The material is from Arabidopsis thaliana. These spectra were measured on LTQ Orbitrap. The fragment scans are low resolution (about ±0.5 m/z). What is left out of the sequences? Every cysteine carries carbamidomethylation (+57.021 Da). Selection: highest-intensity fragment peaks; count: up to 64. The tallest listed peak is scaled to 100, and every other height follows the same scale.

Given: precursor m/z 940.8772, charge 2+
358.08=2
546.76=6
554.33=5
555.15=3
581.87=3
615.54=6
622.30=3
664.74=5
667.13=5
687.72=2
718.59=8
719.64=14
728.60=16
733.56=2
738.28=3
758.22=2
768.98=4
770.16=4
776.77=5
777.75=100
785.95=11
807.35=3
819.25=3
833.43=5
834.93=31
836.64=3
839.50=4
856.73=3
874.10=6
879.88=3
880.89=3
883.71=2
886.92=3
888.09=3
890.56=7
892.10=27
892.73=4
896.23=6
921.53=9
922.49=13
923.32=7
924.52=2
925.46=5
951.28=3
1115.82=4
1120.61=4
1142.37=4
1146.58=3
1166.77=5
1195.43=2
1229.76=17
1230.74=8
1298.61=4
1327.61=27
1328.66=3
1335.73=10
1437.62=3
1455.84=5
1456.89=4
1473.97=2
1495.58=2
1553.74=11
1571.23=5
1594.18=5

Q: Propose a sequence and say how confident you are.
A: VLDPEPDS(ph)DDGDEEIR
Reliability: 99%

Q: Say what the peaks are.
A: 777.75 is y13 2+ | 834.93 is y14 2+ | 1327.61 is y11 | 1229.76 is y11-H3PO4 | 728.60 is y13-H3PO4 2+ | 785.95 is y14-H3PO4 2+ | 1553.74 is y13 | 1335.73 is b12 | 718.59 is y6 | 833.43 is y7 | 1455.84 is y13-H3PO4 | 554.33 is b5 | 1328.66 is y11 isotope

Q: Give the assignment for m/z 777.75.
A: The identity of the m/z 777.75 peak is y13 2+: the last 13 residues (PEPDSDDGDEEIR), charge 2+.